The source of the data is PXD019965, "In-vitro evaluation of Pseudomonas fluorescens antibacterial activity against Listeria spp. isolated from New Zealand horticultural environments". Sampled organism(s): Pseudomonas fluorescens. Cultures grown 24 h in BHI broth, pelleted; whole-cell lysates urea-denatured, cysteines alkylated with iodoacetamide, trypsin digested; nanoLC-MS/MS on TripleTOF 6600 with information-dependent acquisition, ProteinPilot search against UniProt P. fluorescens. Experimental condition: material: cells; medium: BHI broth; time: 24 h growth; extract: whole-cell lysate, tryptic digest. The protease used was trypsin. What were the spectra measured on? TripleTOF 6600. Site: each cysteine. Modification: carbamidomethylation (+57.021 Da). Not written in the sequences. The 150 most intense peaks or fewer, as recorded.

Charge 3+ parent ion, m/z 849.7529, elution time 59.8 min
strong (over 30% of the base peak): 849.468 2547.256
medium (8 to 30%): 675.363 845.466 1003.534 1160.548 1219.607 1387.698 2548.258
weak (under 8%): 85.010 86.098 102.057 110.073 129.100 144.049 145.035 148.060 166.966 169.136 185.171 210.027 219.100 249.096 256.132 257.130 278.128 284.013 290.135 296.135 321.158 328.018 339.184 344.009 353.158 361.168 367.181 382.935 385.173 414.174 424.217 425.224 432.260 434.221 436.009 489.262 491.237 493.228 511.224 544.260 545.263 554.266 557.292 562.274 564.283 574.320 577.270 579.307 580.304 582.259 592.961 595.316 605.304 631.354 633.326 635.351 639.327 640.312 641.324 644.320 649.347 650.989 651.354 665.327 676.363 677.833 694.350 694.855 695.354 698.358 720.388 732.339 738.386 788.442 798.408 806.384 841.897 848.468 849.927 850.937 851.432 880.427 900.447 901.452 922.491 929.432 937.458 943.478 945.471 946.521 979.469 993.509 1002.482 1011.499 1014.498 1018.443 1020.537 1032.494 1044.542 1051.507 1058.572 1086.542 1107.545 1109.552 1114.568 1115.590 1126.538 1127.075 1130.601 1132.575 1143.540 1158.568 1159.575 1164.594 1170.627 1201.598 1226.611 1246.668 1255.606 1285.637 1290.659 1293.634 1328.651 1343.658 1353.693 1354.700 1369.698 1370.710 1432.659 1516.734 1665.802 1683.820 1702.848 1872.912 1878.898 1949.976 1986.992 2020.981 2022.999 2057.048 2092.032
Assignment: SAHGASKVYMQPASEGTGIIAGGAMR
Probability: 0.99
Close rivals: none
Calculated mass: 2546.2370 Da | Backbone bonds with an ion: 19 of 25 | Protein match: Small ribosomal subunit protein uS5 (rpsE, Q3K605) | Position in protein: 88-113 | Protein's organism: Pseudomonas fluorescens | Residues whose order the peaks leave open: S1-H3, A5-S6, G23-R26
Matched peaks: 86.098 [imm. L/I], 110.073 [imm. H], 278.128 [b(3)-H2O], 296.135 [b(3)], 353.158 [b(4)], 385.173 [int. PASE], 434.221 [y(4)], 491.237 [y(5)], 511.224 [b(6)], 562.274 [y(6)], 639.327 [b(7)], 675.363 [y(7)], 676.363 [y(7)+i], 694.350 [y(15)(2+)], 720.388 [b(8)-H2O], 738.386 [b(8)], 788.442 [y(8)], 845.466 [y(9)], 901.452 [b(9)], 946.521 [y(10)], 1003.534 [y(11)], 1014.498 [b(10)-H2O], 1032.494 [b(10)], 1114.568 [y(12)-H2O], 1132.575 [y(12)], 1143.540 [b(11)-NH3], 1160.548 [b(11)], 1201.598 [y(13)-H2O], 1219.607 [y(13)], 1290.659 [y(14)], 1328.651 [b(13)], 1369.698 [y(15)-H2O], 1370.710 [y(15)-H2O+i], 1387.698 [y(15)], 1872.912 [b(19)], 2547.256 [precursor], 2548.258 [precursor+i]